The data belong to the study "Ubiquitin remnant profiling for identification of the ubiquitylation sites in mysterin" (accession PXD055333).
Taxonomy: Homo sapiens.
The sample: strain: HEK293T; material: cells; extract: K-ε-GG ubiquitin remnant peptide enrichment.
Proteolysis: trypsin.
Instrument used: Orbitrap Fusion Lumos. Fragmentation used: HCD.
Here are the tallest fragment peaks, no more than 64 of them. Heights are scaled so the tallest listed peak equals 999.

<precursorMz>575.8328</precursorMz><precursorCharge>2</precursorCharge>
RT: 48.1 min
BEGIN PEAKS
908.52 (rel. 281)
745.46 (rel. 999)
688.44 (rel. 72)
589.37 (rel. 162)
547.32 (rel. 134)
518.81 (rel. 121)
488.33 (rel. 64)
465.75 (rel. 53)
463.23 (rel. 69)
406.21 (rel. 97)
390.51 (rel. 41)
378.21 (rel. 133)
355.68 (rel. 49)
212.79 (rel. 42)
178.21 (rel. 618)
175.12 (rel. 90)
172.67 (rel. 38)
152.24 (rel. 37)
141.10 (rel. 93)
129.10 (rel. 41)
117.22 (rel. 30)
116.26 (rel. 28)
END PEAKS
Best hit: K[GG]YGVTTIVR, probability 50%; else K[GG]YGVTTLVR, probability 50%
The I/L forms fit the peaks equally well.
Peaks accounted for, taking the likeliest candidate:
ion	m/z
y1	175.12
y5	589.37
y6	688.44
y7	745.46
y8	908.52
b2	406.21
b3	463.23
a2	378.21